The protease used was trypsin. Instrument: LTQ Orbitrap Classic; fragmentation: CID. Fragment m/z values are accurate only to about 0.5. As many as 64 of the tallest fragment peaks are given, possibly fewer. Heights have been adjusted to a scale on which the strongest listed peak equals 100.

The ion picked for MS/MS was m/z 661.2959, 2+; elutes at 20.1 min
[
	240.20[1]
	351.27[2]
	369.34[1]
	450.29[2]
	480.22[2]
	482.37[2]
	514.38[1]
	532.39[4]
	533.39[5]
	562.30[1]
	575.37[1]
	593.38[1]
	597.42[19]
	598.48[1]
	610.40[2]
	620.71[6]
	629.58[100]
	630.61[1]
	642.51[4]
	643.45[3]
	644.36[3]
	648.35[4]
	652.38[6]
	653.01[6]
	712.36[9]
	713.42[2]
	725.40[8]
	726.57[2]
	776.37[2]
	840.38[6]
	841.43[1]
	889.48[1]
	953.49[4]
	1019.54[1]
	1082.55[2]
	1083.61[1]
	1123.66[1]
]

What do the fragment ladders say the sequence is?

The precursor sits at m/z 661.2959 with charge 2+, so the neutral mass is 1320.577 Da.

Stepping through the y ions from the C-terminus, beginning from water plus a proton (19.018):
y 450.29: +431.27 = a stretch that the mass alone does not identify
y 597.42: +147.13 = perhaps F, or M(+15.99)
y 712.36: +114.94 = D
y 840.38: +128.02 = K/Q
y 953.49: +113.11 = L/I
y 1082.55: +129.06 = E
How far from the last y ion to MH+? 239.03 = a stretch that the mass alone does not identify

Stepping through the b ions from the N-terminus, beginning from a proton (1.007):
b 240.20: +239.19 = a stretch that the mass alone does not identify
b 482.37: +242.17 = maybe E + L/I, or K/Q + N; order not shown
b 610.40: +128.03 = K/Q
b 725.40: +115.00 = D
b 1019.54: +294.14 = maybe F + F, or F + M(+15.99), or M + Y, or M(+15.99) + M(+15.99); order not shown
Last b ion to MH+ minus water: 284.03 = maybe F + H, or H + M(+15.99), or K/Q + R; order not shown

From b 1019.54, y 450.29 and the neutral mass: 147.24 = perhaps F, or M(+15.99)

Sequence with mass gaps: <239.19>EL(K/Q)D<147.13><147.24><284.03>. Mass does not tell L from I, so L stands for either.

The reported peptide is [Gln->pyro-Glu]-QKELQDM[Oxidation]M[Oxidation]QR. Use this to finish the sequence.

[Gln->pyro-Glu]-QK accounts for the 239.19 gap (calc. 239.127).
M[Oxidation] accounts for the 147.13 gap (calc. 147.035).
M[Oxidation] accounts for the 147.24 gap (calc. 147.035).
QR accounts for the 284.03 gap (calc. 284.160).
The peptide's calculated mass is 1320.580 Da.

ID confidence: 99%
Peak annotations: 240.20 = b2; 351.27 = b3-H2O; 450.29 = y3; 482.37 = b4; 597.42 = y4; 598.48 = y4 13C; 610.40 = b5; 652.38 = prec-H2O++; 712.36 = y5; 713.42 = y5 13C; 725.40 = b6; 726.57 = b6 13C; 840.38 = y6; 841.43 = y6 13C; 953.49 = y7; 1019.54 = b8; 1082.55 = y8; 1083.61 = y8 13C